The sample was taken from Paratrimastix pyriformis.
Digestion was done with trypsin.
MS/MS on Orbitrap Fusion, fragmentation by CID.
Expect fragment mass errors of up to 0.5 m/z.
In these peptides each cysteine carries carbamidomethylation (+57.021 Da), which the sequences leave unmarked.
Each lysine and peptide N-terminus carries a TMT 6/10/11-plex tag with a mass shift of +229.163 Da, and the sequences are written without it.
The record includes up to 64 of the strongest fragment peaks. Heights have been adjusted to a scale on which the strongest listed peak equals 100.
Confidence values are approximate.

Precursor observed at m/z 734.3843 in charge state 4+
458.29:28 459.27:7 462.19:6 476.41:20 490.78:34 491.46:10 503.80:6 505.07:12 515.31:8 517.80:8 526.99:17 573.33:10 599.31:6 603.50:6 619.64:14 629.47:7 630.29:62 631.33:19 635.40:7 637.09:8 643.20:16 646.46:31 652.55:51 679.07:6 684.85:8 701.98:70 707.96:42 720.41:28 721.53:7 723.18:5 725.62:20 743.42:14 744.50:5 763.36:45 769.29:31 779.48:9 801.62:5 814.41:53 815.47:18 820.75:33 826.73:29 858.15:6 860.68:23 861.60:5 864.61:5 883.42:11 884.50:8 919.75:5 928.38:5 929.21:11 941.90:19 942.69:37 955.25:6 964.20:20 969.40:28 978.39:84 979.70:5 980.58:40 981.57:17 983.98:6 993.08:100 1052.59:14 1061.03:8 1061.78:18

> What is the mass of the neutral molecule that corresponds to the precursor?
Taking the proton mass 1.00728 off the m/z and then multiplying by 4 gives 2933.508 Da.

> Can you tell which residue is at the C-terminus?
R = arginine.

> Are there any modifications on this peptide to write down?
No, none.

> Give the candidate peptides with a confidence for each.
VGEDLAHTYWRPGSGVPYFDLVAR, 0.99

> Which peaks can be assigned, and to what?
458.29	y4
573.33	y5
720.41	y6
883.42	y7
980.58	y8
490.78	y8^2
860.68	y15^2
941.90	y16^2
1061.03	y18^2
707.96	y18^3
769.29	y20^3
515.31	b3
630.29	b4
743.42	b5
814.41	b6
476.41	b7^2
1052.59	b8
526.99	b8^2
779.48	b11^2
928.38	b15^2
619.64	b15^3
978.39	b16^2
652.55	b16^3
684.85	b17^3
826.73	b20^3
459.27	y4 iso1
631.33	b4 iso1
721.53	y6 iso1
744.50	b5 iso1
815.47	b6 iso1
884.50	y7 iso1
981.57	y8 iso1

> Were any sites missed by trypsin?
None present.

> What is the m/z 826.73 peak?
Peak m/z 826.73 -> b20^3: the first 20 residues (VGEDLAHTYWRPGSGVPYFD), charge 3+.

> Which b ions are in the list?
b3, b4, b5, b6, b7, b8, b11, b15, b16, b17 and b20.